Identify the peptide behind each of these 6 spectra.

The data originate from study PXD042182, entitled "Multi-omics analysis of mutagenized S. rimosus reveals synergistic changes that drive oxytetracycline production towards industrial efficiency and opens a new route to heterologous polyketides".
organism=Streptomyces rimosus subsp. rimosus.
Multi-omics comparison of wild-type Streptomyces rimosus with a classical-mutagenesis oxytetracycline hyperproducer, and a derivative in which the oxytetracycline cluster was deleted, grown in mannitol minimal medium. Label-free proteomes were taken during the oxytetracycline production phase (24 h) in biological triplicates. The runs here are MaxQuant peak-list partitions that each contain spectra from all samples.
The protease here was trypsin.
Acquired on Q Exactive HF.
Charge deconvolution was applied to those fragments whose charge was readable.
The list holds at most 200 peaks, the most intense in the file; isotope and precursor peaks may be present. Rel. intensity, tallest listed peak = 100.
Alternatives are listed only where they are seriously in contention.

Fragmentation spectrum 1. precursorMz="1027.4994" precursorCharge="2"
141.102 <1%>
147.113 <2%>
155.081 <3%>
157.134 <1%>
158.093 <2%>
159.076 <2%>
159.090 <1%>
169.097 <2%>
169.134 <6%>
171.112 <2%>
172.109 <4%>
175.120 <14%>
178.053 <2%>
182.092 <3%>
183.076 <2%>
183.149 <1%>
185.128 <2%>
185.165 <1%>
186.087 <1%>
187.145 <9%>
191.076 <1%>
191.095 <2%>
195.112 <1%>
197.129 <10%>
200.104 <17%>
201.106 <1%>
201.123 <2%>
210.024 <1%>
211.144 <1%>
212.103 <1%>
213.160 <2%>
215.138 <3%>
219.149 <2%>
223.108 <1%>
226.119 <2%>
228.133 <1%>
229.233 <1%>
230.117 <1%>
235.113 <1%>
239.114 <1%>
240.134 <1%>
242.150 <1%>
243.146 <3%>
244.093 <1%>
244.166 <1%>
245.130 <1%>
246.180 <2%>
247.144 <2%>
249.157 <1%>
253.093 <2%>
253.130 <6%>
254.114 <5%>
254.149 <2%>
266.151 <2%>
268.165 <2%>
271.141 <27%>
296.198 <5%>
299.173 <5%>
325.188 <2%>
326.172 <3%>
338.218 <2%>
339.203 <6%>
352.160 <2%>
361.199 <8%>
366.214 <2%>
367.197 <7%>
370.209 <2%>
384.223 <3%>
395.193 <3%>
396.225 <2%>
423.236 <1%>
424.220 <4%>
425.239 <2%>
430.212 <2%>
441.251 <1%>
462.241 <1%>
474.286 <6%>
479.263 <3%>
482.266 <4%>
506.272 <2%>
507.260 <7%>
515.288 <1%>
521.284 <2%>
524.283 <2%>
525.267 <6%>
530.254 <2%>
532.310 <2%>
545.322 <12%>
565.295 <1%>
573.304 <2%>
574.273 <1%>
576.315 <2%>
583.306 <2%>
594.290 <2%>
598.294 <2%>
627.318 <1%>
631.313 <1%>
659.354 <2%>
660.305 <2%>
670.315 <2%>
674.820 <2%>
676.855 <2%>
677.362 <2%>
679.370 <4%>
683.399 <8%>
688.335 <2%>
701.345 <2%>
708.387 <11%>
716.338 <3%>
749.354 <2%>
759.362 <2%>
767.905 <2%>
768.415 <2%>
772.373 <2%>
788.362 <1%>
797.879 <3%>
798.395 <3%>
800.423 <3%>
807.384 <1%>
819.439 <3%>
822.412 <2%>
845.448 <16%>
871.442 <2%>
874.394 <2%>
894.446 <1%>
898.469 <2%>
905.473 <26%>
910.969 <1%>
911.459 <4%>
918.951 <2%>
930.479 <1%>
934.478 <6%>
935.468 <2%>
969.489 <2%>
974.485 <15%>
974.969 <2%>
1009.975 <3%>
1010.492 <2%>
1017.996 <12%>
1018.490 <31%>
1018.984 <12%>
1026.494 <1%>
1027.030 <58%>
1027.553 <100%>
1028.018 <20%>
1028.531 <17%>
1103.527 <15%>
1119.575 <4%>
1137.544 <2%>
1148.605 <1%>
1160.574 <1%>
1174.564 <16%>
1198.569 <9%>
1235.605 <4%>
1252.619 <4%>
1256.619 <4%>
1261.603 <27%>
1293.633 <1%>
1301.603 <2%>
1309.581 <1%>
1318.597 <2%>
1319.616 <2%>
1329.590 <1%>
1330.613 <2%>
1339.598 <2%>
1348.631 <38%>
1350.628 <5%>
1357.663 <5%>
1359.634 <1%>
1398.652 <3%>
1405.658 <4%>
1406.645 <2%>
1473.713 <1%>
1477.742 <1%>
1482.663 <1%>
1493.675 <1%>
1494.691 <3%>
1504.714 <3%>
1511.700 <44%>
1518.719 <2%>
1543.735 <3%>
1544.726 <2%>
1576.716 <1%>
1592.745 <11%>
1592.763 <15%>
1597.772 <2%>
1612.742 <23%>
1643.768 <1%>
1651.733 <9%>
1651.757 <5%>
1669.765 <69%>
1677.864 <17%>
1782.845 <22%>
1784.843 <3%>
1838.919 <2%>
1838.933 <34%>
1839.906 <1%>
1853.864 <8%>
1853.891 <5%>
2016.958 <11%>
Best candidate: QAALGTYSSAEEHYALWR at M+1 - 90%
Peak assignments: 157.134 = internal AL-28, 158.093 = y1-17, 159.076 = internal GT, 159.090 = imm W, 171.112 = internal LG, 172.109 = a2, 175.120 = y1, 182.092 = b2-18, 183.076 = b2-17, 185.128 = internal AL, 200.104 = b2, 201.106 = b2 iso1, 242.150 = internal ALG, 243.146 = a3, 253.130 = b3-18, 254.114 = b3-17, 271.141 = b3, 361.199 = y2, 366.214 = b4-18, 367.197 = b4-17, 384.223 = b4, 423.236 = b5-18, 424.220 = b5-17, 441.251 = b5, 474.286 = y3, 524.283 = b6-18, 525.267 = b6-17, 545.322 = y4, 674.820 = y11^2+, 688.335 = b7-17, 708.387 = y5, 797.879 = y13-18^2+, 845.448 = y6, 974.485 = y7, 1017.996 = precursor-18^2+, 1018.490 = precursor-17^2+, 1018.984 = precursor-17^2+ iso1, 1103.527 = y8, 1174.564 = y9, 1261.603 = y10, 1330.613 = y11-18, 1348.631 = y11, 1493.675 = y12-18, 1494.691 = y12-18 iso1, 1511.700 = y12, 1612.742 = y13, 1651.757 = y14-18, 1669.765 = y14, 1782.845 = y15, 1853.891 = y16

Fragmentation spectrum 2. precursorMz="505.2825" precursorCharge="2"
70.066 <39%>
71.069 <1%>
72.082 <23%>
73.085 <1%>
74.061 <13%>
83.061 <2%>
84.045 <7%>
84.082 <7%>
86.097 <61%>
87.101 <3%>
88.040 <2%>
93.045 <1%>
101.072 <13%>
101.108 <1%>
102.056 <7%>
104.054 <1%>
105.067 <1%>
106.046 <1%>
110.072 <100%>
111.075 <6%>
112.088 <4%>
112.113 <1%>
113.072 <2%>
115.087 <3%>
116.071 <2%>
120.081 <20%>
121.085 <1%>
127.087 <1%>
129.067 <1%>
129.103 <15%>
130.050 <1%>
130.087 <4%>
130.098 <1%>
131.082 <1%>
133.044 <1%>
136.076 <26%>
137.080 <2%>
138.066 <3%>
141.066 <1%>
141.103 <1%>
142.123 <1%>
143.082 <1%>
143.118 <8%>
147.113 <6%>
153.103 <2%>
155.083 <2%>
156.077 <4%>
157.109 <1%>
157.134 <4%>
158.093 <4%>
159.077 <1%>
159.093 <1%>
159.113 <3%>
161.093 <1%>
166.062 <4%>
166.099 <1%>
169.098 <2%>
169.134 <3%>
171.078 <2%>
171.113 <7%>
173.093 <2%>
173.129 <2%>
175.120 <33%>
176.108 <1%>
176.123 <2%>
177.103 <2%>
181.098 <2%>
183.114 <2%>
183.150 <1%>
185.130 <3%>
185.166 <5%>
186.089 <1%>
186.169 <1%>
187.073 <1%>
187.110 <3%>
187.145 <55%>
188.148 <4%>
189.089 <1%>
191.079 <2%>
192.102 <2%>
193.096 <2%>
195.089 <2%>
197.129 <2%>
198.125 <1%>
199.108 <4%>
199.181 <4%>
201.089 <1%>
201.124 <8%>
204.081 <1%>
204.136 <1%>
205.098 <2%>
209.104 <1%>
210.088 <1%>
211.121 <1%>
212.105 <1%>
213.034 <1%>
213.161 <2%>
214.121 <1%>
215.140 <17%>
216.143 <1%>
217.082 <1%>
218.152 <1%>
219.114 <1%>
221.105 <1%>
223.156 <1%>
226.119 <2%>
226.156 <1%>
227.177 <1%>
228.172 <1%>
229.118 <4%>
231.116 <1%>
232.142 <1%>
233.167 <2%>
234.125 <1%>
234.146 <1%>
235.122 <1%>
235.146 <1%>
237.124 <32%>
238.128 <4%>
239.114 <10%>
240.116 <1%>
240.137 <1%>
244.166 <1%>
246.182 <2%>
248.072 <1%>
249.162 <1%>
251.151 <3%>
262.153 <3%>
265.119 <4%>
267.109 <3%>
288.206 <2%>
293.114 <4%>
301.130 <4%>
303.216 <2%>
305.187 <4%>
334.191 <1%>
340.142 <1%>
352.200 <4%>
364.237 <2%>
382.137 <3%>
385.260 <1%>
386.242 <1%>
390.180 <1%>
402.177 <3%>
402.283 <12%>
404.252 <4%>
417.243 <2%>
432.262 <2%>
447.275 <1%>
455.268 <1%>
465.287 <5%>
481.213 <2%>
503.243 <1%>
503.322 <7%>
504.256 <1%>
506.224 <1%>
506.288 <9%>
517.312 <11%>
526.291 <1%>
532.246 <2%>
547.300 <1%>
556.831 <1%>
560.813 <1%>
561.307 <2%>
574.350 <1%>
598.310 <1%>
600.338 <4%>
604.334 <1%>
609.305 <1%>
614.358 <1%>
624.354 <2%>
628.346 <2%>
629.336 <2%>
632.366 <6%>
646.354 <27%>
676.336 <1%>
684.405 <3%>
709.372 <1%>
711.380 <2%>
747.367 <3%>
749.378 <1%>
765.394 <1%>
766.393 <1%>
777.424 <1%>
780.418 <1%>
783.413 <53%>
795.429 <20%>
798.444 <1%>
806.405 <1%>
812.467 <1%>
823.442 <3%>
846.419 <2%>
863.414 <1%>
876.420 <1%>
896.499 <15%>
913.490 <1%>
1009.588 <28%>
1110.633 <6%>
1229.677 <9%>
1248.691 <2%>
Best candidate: TLYEVGTVK - 90%
Peak assignments: 72.082 = imm V, 73.085 = imm V iso1, 74.061 = a1, 84.045 = imm E-18, 84.082 = imm K-17, 86.097 = imm L/I, 87.101 = imm L/I iso1, 101.108 = imm K, 102.056 = imm E, 129.103 = y1-18, 130.087 = y1-17, 136.076 = imm Y, 137.080 = imm Y iso1, 147.113 = y1, 187.145 = a2, 188.148 = a2 iso1, 197.129 = b2-18, 215.140 = b2, 216.143 = b2 iso1, 228.172 = y2-18, 246.182 = y2, 386.242 = y4-18, 404.252 = y4, 503.322 = y5, 614.358 = y6-18, 632.366 = y6, 777.424 = y7-18, 795.429 = y7

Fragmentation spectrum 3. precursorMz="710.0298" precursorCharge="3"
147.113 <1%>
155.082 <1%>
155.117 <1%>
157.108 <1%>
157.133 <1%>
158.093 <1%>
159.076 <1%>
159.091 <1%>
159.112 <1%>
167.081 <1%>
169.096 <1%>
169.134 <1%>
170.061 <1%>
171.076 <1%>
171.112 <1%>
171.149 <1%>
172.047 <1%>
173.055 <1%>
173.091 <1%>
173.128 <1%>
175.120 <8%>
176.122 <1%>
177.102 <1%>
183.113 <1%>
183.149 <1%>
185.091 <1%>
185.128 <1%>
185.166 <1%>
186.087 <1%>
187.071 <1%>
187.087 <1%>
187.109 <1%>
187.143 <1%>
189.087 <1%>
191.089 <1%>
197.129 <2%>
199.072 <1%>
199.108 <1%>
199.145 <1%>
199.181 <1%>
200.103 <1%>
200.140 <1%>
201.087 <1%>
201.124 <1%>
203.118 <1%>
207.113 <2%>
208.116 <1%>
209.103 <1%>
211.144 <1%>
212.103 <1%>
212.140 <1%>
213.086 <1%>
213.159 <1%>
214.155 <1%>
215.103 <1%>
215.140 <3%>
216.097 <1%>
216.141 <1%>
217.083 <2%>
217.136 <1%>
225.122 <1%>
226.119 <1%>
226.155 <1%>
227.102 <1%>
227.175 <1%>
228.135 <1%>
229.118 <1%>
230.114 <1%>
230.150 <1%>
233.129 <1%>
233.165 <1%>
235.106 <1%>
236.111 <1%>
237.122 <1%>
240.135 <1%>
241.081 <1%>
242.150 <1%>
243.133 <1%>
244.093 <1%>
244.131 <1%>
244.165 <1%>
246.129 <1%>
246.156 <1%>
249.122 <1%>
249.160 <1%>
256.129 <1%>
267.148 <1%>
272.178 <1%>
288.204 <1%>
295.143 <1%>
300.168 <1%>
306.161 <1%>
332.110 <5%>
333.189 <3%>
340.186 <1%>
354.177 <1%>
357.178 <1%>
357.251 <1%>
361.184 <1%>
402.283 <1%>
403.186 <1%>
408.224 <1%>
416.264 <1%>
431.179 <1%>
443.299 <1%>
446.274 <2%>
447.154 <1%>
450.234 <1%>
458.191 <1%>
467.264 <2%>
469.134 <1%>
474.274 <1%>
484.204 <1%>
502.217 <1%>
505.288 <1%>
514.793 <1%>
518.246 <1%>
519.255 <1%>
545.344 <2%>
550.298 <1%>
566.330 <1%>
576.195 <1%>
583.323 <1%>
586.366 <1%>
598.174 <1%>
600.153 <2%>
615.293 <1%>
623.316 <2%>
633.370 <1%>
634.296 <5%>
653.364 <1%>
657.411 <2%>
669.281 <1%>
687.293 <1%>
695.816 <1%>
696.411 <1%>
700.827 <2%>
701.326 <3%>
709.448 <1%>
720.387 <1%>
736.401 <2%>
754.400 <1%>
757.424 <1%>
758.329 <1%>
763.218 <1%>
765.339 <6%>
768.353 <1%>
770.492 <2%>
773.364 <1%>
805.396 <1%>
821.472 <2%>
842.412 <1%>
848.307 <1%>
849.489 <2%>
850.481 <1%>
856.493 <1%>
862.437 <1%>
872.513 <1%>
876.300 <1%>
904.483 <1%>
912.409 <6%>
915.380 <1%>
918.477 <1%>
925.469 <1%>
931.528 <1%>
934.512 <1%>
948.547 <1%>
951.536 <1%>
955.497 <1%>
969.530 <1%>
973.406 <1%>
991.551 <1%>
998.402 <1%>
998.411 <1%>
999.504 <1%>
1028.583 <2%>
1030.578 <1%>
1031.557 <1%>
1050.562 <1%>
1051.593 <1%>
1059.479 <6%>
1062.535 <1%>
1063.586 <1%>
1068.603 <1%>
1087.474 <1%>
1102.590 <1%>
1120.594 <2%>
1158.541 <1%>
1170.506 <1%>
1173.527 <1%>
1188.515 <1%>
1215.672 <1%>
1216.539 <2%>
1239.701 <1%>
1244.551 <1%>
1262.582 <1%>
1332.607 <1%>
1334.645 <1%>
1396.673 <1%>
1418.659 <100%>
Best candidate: TKPGAQIVSSVFFMC[Carbamidomethyl]LADR at M+1 - 90%
Peak assignments: 157.108 = y1-18, 158.093 = y1-17, 175.120 = y1, 176.122 = y1 iso1, 212.140 = b2-18, 228.135 = b5^2+, 230.150 = b2, 361.184 = y3, 474.274 = y4, 583.323 = b6, 634.296 = y5, 696.411 = b7, 765.339 = y6, 912.409 = y7, 951.536 = b10-18, 969.530 = b10, 1059.479 = y8, 1068.603 = b11, 1158.541 = y9, 1215.672 = b12, 1332.607 = y11

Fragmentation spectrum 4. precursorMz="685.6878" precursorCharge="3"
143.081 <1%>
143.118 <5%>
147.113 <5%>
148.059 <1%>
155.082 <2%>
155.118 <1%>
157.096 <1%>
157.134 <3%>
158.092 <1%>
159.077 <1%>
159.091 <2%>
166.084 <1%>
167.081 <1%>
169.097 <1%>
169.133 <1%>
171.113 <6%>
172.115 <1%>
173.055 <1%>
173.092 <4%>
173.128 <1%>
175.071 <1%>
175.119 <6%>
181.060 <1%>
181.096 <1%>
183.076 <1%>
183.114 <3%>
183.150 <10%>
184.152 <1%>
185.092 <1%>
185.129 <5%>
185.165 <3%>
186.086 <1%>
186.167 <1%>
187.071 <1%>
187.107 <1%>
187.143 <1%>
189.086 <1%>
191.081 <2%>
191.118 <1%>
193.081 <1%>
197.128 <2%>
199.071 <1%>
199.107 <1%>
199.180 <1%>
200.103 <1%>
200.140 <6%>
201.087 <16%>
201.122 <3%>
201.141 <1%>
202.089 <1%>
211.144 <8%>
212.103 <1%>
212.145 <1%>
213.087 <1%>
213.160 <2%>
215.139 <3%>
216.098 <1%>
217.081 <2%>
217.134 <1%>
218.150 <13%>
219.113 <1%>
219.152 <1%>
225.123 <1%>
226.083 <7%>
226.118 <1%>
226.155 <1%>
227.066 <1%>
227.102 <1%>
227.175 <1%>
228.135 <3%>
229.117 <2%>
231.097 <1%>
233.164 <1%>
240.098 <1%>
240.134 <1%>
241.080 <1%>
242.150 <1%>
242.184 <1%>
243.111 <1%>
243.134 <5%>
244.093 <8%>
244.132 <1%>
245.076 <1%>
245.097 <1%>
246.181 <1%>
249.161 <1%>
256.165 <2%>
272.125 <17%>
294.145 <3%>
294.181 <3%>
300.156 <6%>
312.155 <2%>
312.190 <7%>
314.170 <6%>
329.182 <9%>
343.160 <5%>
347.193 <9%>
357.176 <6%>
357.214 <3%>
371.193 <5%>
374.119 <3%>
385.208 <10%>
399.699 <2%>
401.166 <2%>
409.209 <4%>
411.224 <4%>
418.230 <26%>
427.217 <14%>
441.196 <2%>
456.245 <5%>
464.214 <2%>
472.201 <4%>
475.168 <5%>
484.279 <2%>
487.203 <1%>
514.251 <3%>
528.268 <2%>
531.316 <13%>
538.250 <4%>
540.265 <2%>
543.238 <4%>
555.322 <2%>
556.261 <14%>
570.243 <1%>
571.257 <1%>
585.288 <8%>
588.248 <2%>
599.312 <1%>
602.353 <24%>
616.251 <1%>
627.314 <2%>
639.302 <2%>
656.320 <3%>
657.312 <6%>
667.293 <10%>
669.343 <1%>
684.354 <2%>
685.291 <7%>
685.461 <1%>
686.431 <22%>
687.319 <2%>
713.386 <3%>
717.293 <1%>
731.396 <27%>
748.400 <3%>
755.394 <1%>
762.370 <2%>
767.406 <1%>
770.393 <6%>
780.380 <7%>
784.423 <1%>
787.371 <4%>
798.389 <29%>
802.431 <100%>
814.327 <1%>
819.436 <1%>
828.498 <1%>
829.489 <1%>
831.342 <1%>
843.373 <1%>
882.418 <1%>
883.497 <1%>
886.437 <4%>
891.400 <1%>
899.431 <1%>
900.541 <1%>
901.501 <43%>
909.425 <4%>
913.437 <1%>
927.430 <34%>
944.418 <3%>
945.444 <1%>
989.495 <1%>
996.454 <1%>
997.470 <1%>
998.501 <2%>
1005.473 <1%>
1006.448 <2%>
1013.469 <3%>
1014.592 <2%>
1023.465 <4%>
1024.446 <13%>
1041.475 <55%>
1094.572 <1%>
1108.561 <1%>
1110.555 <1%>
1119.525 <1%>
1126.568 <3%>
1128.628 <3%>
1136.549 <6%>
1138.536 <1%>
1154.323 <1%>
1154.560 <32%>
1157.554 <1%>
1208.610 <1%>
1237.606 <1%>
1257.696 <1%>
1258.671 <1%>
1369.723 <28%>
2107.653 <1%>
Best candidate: PLTDEELENLVAEAIAEAK - 99%
Peak assignments: 143.118 = internal VA-28, 147.113 = y1, 157.134 = internal AI-28, 171.113 = internal VA, 172.115 = internal VA iso1, 173.092 = internal AE-28, 183.076 = internal AE-18, 183.150 = a2, 184.152 = a2 iso1, 185.129 = internal AI, 185.165 = internal LV-28, 186.167 = internal LV-28 iso1, 187.143 = internal LT-28, 189.086 = internal TD-28, 197.128 = internal LT-18, 199.071 = internal TD-18, 200.140 = y2-18, 201.087 = internal AE, 201.122 = y2-17, 201.141 = y2-18 iso1, 202.089 = internal AE iso1, 211.144 = b2, 213.160 = internal LV, 215.139 = internal LT, 216.098 = internal EN-28, 217.081 = internal TD, 218.150 = y2, 219.152 = y2 iso1, 225.123 = internal EL-18, 226.083 = internal EN-18, 227.066 = internal DE-18, 228.135 = internal NL, 243.134 = internal EL, 244.093 = internal EN, 245.076 = internal DE, 245.097 = internal EN iso1, 256.165 = internal AIA, 272.125 = internal AEA, 294.181 = b3-18, 300.156 = internal VAE, 312.190 = b3, 314.170 = internal EAI, 329.182 = y3-18, 347.193 = y3, 357.176 = internal LEN, 371.193 = internal VAEA, 374.119 = internal DEE, 385.208 = internal AEAI, 409.209 = b4-18, 418.230 = y4, 427.217 = b4, 456.245 = internal ENLV, 475.168 = internal TDEE, 487.203 = internal DEEL, 528.268 = a5, 531.316 = y5, 538.250 = b5-18, 556.261 = b5, 602.353 = y6, 667.293 = b6-18, 713.386 = y7-18, 731.396 = y7, 770.393 = a7, 780.380 = b7-18, 784.423 = y8-18, 798.389 = b7, 802.431 = y8, 883.497 = y9-18, 899.431 = a8, 901.501 = y9, 909.425 = b8-18, 927.430 = b8, 1014.592 = y10, 1023.465 = b9-18, 1024.446 = b9-17, 1041.475 = b9, 1126.568 = a10, 1128.628 = y11, 1136.549 = b10-18, 1154.560 = b10

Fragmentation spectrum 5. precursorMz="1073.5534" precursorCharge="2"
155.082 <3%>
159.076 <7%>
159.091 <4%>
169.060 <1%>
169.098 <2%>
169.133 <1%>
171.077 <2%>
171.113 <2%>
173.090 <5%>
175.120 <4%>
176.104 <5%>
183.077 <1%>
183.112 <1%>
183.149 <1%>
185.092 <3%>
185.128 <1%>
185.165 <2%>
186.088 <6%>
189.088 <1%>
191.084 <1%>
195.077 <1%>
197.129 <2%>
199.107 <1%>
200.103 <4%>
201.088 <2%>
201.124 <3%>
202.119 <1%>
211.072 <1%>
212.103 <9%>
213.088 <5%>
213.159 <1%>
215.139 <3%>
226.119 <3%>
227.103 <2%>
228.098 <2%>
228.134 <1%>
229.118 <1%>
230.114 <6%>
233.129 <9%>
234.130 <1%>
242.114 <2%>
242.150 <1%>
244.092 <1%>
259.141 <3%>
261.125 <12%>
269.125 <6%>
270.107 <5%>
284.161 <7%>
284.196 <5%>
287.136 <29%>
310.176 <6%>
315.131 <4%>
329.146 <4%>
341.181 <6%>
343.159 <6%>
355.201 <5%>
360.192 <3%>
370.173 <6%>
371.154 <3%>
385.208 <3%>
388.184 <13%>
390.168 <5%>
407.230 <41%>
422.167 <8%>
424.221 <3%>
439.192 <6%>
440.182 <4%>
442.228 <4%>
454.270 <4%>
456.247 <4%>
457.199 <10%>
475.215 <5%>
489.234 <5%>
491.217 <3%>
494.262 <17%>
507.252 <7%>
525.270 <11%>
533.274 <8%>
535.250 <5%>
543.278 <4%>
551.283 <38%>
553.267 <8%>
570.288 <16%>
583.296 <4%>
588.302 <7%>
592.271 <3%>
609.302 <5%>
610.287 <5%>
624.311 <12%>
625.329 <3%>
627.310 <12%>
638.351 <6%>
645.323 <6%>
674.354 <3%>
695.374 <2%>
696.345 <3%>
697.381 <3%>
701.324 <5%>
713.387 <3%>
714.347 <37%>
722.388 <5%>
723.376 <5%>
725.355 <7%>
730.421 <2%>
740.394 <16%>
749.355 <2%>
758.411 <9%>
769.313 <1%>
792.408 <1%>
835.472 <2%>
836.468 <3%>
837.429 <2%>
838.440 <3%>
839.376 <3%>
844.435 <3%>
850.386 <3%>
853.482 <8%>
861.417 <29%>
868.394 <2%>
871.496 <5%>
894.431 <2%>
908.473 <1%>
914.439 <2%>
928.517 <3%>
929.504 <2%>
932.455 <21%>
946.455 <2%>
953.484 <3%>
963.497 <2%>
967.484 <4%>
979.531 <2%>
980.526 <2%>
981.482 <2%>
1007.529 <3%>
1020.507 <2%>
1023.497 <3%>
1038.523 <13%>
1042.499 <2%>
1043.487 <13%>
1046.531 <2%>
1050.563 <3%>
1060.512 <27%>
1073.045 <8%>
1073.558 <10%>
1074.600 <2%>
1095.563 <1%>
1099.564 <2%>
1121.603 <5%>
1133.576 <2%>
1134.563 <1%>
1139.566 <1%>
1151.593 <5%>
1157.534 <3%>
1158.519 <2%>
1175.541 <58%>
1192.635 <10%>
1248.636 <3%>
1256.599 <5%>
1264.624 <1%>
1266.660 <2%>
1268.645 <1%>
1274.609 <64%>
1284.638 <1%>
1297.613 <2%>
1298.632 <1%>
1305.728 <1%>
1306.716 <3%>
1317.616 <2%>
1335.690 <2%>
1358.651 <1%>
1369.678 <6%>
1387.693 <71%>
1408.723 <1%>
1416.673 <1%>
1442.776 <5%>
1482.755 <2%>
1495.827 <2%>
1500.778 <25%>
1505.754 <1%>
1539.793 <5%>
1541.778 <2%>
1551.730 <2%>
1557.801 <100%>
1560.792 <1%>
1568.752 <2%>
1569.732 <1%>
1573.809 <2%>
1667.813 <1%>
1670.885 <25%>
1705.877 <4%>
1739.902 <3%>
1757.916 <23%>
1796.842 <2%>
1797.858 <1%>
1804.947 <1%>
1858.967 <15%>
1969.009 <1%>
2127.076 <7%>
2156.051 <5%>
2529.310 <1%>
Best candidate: TGQTSLGLLVDQAFYGSPYK at M+1 - 99%
Peak assignments: 159.076 = b2, 171.077 = internal TS-18, 171.113 = internal LG, 183.112 = internal SL-18, 185.092 = internal SP, 185.165 = internal LV-28, 186.088 = internal GQ, 189.088 = internal TS, 200.103 = internal QA, 201.124 = internal SL, 202.119 = internal QT-28, 212.103 = internal QT-18, 213.159 = internal LV, 230.114 = internal QT, 233.129 = internal PY-28, 234.130 = internal PY-28 iso1, 242.114 = internal GSP, 244.092 = internal DQ, 259.141 = a3, 261.125 = internal PY, 269.125 = b3-18, 270.107 = b3-17, 284.196 = internal LGL, 287.136 = b3, 310.176 = y2, 315.131 = internal DQA, 370.173 = b4-18, 371.154 = b4-17, 388.184 = b4, 407.230 = y3, 456.247 = internal LVDQ, 475.215 = b5, 494.262 = y4, 533.274 = y5-18, 551.283 = y5, 570.288 = b6-18, 588.302 = b6, 627.310 = b7-18, 645.323 = b7, 714.347 = y6, 740.394 = b8-18, 758.411 = b8, 853.482 = b9-18, 861.417 = y7, 871.496 = b9, 914.439 = y8-18, 932.455 = y8, 1042.499 = y9-18, 1043.487 = y9-17, 1060.512 = y9, 1073.045 = precursor^2+, 1157.534 = y10-18, 1158.519 = y10-17, 1175.541 = y10, 1256.599 = y11-18, 1274.609 = y11, 1369.678 = y12-18, 1387.693 = y12, 1482.755 = y13-18, 1500.778 = y13, 1539.793 = y14-18, 1557.801 = y14, 1670.885 = y15, 1739.902 = y16-18, 1757.916 = y16, 1858.967 = y17, 1969.009 = y18-18

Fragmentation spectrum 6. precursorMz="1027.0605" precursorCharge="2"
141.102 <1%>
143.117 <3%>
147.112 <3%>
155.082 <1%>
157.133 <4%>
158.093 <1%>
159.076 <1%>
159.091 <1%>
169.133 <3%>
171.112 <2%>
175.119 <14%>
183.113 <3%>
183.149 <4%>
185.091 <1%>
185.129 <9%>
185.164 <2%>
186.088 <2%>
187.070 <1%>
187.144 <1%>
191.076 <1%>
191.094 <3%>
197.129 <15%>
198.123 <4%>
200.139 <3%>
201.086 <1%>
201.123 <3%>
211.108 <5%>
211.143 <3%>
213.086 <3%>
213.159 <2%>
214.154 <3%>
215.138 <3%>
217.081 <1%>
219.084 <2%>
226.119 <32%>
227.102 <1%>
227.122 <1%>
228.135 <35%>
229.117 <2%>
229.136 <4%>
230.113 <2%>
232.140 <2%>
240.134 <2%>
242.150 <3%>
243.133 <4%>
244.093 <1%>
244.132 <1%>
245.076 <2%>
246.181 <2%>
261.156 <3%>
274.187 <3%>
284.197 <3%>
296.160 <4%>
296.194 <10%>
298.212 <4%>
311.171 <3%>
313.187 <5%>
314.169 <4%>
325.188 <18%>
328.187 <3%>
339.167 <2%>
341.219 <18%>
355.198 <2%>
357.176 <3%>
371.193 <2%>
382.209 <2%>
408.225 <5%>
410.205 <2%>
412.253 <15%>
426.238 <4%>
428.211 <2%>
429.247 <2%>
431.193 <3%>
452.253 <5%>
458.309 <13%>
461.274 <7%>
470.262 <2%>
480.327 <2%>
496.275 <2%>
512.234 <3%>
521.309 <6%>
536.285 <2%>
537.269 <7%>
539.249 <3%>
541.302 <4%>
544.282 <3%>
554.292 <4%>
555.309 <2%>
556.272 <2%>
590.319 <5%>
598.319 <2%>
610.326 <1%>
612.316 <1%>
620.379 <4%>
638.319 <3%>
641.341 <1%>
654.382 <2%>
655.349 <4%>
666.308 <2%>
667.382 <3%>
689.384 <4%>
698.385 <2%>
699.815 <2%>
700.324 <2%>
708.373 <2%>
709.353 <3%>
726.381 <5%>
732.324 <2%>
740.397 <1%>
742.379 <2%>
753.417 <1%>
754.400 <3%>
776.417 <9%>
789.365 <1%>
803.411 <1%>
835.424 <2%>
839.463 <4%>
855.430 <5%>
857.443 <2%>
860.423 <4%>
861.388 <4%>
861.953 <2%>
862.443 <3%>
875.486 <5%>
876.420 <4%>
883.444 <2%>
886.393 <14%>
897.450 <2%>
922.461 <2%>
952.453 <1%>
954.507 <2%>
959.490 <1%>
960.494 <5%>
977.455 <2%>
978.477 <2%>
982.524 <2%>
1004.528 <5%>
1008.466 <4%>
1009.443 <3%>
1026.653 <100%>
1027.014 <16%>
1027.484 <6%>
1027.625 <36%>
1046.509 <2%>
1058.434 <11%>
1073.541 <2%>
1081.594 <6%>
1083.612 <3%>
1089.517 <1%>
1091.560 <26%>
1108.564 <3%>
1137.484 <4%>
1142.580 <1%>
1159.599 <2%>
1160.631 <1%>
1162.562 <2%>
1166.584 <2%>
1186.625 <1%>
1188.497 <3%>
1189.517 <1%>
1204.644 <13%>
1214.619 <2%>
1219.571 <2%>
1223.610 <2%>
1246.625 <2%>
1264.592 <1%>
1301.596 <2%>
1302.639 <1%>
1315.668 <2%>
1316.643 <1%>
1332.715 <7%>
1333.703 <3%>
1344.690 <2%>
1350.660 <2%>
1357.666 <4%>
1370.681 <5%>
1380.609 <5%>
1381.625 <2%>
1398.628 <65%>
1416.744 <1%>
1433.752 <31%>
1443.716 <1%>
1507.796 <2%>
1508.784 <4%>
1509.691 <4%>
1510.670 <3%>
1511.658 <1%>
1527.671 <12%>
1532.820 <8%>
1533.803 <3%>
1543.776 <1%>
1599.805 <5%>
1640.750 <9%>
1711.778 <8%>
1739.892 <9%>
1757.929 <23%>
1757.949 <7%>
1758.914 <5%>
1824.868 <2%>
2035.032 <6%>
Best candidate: [Delta:H(2)C(2)]-LGVPQVTQLSEVSVEGGTVK - 85%
Peak assignments: 147.112 = y1, 169.133 = a2, 197.129 = b2, 244.093 = internal EGG, 246.181 = y2, 296.194 = b3, 325.188 = internal VPQ, 382.209 = internal GVPQ, 426.238 = internal PQVT, 461.274 = y5, 521.309 = b5, 554.292 = internal PQVTQ, 590.319 = y6, 620.379 = b6, 667.382 = internal PQVTQL, 689.384 = y7, 708.373 = y14-18^2+, 776.417 = y8, 875.486 = y9, 1004.528 = y10, 1073.541 = y11-18, 1091.560 = y11, 1160.631 = b11-18, 1186.625 = y12-18, 1204.644 = y12, 1315.668 = y13-17, 1332.715 = y13, 1433.752 = y14, 1532.820 = y15, 1757.929 = y17